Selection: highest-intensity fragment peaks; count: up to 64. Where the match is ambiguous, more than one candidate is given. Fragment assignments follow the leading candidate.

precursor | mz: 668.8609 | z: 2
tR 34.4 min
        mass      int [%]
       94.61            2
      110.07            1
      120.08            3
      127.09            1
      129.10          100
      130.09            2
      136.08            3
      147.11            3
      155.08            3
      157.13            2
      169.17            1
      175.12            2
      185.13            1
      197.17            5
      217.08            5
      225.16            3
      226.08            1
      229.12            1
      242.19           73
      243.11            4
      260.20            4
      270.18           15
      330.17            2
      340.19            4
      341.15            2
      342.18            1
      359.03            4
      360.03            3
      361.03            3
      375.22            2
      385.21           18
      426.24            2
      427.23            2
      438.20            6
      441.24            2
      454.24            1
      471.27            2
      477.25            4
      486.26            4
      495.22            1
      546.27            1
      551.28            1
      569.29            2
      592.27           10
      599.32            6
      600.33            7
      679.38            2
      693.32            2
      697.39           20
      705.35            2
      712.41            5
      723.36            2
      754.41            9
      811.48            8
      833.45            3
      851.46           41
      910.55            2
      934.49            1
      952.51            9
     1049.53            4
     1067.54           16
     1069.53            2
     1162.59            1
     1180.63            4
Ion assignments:
147.11  y1 +K
260.20  y2 +L
375.22  y3 +D
600.33  y5 +PQ
697.39  y6 +P
754.41  y7 +G
851.46  y8 +P
426.24  y8^2+
952.51  y9 +T
1067.54  y10 +D
1180.63  y11 +L
270.18  b2 +[Carbamidomethyl]-VL
385.21  b3 +D
486.26  b4 +T
130.09  y1-NH3
679.38  y6-H2O
833.45  y8-H2O
1049.53  y10-H2O
129.10  a1
242.19  a2
127.09  PG-CO internal
155.08  PG internal
217.08  DT internal
229.12  LD internal
330.17  LDT internal
341.15  PQD internal
438.20  PPQD internal
551.28  PPQDL internal
592.27  PGPPQD internal
Top candidate: [Carbamidomethyl]-VLDTPGPPQDLK
Confidence: 0.90
Close rivals: none found
Modified residues: carbamidomethylation on the N-terminus
Monoisotopic mass: 1335.7034 Da
Error: +2.9 ppm
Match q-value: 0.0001
Measured neutral mass: 1335.707 Da

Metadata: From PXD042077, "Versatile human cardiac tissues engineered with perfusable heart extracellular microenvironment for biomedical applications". The sample was prepared from Sus scrofa domesticus. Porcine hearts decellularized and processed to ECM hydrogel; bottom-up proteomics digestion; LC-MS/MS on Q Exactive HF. The proteins had been digested by trypsin. Instrument: Q Exactive HF (fragmentation by HCD).